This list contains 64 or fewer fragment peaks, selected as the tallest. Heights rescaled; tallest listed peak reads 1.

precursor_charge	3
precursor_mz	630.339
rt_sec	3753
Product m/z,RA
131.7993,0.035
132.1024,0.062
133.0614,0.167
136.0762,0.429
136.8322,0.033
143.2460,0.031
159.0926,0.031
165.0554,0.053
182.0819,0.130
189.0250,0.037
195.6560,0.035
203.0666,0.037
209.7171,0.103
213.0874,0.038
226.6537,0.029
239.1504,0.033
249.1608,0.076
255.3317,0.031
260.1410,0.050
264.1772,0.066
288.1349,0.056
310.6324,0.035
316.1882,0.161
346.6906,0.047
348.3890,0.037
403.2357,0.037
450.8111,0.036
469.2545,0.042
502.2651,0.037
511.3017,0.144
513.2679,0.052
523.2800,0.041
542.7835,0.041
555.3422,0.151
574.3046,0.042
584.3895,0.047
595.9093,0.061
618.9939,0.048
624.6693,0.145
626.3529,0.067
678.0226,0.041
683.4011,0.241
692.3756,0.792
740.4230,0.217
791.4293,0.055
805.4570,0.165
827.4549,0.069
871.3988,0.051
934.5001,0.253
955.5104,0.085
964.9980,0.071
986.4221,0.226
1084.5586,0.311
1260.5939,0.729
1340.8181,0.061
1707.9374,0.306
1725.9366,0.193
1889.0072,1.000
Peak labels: y_1 +Y (182.0819), y_5 (692.3756), y_5(2+) (346.6906), y_6 +L (805.4570), y_6(2+) (403.2357), y_7 +E (934.5001), b_4 (555.3422), b_5 +Q (683.4011), b_6 +G (740.4230), b_7 +S (827.4549), b_8 +Q (955.5104), b_9 +E (1084.5586), b_9(2+) (542.7835), b_14 (1707.9374), b_2-NH3 (239.1504), b_8-H2O(2+) (469.2545), p-NH3(3+) (624.6693), p (1889.0072), int PREK (511.3017), Imm-Y (136.0762), Imm-W (159.0926)
Peptide call: VRWLQGSQELPREKY (confident)
Formula: C85H133N25O24
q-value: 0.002
Residues whose order the peaks leave open: V1-L4, P11-K14

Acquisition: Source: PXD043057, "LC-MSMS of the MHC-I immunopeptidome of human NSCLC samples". The sample comes from Homo sapiens. Recorded for this sample: material: lung tumor tissue; clinical group: non-small cell lung carcinoma; extract: MHC class I immunoprecipitation (W6/32), eluted peptides. Enzyme: none (no digestion step). Acquisition instrument: orbitrap.